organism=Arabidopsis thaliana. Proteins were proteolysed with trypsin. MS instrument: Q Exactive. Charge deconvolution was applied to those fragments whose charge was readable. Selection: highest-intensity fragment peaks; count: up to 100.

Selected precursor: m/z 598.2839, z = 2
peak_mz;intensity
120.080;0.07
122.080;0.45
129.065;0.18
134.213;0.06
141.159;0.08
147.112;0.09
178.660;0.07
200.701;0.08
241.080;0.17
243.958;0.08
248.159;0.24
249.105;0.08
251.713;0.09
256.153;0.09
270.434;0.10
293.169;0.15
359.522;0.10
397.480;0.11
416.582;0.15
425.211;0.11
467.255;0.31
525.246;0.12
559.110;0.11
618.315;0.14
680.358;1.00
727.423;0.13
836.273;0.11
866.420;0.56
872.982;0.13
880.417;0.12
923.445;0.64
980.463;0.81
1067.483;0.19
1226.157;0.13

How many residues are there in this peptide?
Residue count: 13.

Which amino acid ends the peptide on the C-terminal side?
Lysine [K].

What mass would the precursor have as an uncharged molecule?
Result 1194.553 Da; calc: (m/z − 1.00728) × 2.

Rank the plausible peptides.
- GASGGGEGFEVTK (99%)

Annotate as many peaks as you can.
120.080 -> immonium F; 129.065 -> b2; 147.112 -> y1; 248.159 -> y2; 525.246 -> y11-18^2; 680.358 -> y6; 866.420 -> y8; 923.445 -> y9; 980.463 -> y10

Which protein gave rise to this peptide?
Developmentally-regulated G-protein 1 (DRG1, Q9LQK0), residues 47 to 59.

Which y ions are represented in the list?
y1, y2, y6, y8, y9 and y10.

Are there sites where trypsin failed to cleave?
The peptide contains none.

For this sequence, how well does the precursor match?
Error +1.3 ppm vs. calculated m/z 598.2831.